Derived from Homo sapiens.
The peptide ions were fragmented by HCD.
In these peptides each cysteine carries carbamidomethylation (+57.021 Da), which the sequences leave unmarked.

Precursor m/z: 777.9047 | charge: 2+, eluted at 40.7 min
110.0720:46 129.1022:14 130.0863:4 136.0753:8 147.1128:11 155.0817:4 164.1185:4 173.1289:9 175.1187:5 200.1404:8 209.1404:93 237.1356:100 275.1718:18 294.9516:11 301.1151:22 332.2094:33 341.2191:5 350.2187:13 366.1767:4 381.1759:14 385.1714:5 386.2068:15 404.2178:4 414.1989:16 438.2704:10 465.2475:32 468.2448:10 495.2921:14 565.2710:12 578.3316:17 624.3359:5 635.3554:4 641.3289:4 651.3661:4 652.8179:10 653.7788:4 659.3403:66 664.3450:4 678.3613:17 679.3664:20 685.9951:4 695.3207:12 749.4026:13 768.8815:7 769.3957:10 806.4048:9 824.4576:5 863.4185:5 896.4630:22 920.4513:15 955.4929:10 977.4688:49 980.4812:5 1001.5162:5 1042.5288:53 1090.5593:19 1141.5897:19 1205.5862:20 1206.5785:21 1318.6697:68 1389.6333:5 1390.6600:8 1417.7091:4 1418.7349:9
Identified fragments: 110.0720 imm H; 129.1022 y1-H2O; 130.0863 y1-NH3; 147.1128 y1; 155.0817 internal-PG; 200.1404 y2-H2O; 209.1404 a2; 237.1356 b2; 275.1718 y3; 332.2094 b3-H2O; 350.2187 b3; 385.1714 internal-PGTE; 386.2068 y4-H2O; 404.2178 y4; 465.2475 b4; 578.3316 b5; 635.3554 b6; 641.3289 y7-H2O; 659.3403 y7; 749.4026 b8; 769.3957 p-NH3++; 806.4048 y8; 863.4185 y9; 896.4630 b9; 920.4513 y10; 977.4688 y11; 1090.5593 y12; 1205.5862 y13; 1318.6697 y14; 1390.6600 b15-H2O
Leading candidate: HVLDLGGGFPGTEGAK
Estimated confidence: 99%
Calculated mass: 1553.7838 Da
Precursor mass error: +7.1 ppm
Explained intensity: 67%
Backbone bonds with an ion: 11 of 15
Taxon: Homo sapiens